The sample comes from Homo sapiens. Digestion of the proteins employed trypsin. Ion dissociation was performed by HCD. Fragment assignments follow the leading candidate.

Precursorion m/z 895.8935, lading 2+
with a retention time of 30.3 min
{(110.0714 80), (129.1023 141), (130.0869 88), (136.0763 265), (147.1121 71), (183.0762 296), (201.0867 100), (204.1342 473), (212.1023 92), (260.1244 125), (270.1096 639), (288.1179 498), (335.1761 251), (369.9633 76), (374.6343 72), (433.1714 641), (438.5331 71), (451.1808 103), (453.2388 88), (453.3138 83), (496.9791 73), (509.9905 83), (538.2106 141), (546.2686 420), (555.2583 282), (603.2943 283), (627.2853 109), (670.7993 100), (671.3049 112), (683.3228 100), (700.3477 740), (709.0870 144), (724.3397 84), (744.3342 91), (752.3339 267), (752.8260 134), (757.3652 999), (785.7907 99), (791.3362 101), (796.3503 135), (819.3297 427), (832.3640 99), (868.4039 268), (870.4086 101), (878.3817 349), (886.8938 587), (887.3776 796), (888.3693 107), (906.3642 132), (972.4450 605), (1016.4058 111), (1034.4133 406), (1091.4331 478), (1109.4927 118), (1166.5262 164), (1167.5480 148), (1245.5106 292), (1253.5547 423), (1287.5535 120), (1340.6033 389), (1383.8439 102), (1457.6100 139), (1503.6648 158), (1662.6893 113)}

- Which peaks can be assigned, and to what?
  H immonium 110.07
y1-H2O 129.10
y1-NH3 130.09
Y immonium 136.08
y1 147.11
b2-H2O 183.08
b2 201.09
y2 204.13
internal PN 212.10
a3 260.12
b3-H2O 270.11
b3 288.12
y3 335.18
b4-H2O 433.17
b4 451.18
b5 538.21
y5 546.27
y11^2 555.26
y6 603.29
y13^2 627.29
y14^2 670.80
y14^2 13C 671.30
y7-NH3 683.32
y7 700.35
y15^2 752.33
y8 757.37
b8 819.33
y9-NH3 868.40
precursor-H2O^2 886.89
precursor-NH3^2 887.38
b9 906.36
y10 972.45
b10-H2O 1016.41
b10 1034.41
b11 1091.43
y12 1166.53
b13 1245.51
y13 1253.55
y14 1340.60
y15 1503.66

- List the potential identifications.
  (+42.01)-SASYSSGHSQGPGPNMGK
Confidence: confident

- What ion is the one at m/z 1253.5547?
  Peak m/z 1253.5547 -> y13: the last 13 residues (SGHSQGPGPNMGK), charge 1+.

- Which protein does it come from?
  Apelin receptor (APLNR, P35414), residues 343 to 360.